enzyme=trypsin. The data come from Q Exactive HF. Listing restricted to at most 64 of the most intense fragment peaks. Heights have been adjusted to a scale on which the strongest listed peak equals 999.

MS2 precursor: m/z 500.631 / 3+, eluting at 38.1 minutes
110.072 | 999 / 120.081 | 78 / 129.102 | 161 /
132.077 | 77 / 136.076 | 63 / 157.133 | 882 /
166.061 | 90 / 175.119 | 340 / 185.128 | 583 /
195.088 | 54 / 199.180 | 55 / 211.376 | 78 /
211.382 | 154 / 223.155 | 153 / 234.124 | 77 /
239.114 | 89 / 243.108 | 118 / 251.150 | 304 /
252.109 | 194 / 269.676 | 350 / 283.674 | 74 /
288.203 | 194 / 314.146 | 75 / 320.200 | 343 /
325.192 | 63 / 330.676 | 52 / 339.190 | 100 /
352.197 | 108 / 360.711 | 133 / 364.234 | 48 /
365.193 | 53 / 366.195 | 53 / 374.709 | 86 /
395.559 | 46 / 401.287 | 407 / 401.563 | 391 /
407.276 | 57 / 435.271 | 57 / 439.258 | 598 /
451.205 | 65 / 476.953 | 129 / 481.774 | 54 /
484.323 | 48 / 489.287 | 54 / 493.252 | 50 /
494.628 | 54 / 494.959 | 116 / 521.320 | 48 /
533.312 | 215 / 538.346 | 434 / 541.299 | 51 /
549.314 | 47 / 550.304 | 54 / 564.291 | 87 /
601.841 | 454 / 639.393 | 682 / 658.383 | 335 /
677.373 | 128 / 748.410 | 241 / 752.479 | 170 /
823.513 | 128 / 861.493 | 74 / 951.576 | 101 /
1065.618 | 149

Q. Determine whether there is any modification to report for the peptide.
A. No, there is none to report.

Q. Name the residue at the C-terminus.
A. Arginine, i.e. R.

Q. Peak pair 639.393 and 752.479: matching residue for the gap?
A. Gap 113.086: leucine or isoleucine (L/I), residue mass 113.084.

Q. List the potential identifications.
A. ALLHNQAITHLLR, 0.99

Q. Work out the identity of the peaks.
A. 110.072 immonium H | 157.133 a2 | 639.393 y5 | 439.258 y11^3 | 185.128 b2 | 601.841 y10^2 | 538.346 y4 | 401.287 y3 | 401.563 y10^3 | 269.676 y4^2 | 320.200 y5^2 | 175.119 y1 | 658.383 y11^2 | 251.150 int(LH) | 748.410 b7 | 533.312 y9^2 | 288.203 y2 | 252.109 int(HN) | 752.479 y6 | 223.155 int(LH-CO) | 1065.618 y9 | 476.953 y12^3 | 823.513 y7 | 677.373 b6 | 243.108 int(NQ) | 494.959 prec-NH3^3 | 352.197 int(ITH) | 951.576 y8 | 339.190 b6^2 | 239.114 int(TH) | 374.709 b7^2 | 314.146 int(NQA) | 861.493 b8 | 451.205 int(HNQA) | 435.271 b4 | 407.276 a4 | 550.304 b10^2 | 481.774 b9^2 | 494.628 prec-H2O^3 | 366.195 b7-NH3^2 | 365.193 int(LHN) | 330.676 b6-NH3^2 | 541.299 b10-H2O^2 | 493.252 int(LHNQ) | 521.320 y4-NH3 | 364.234 int(LLH) | 549.314 b5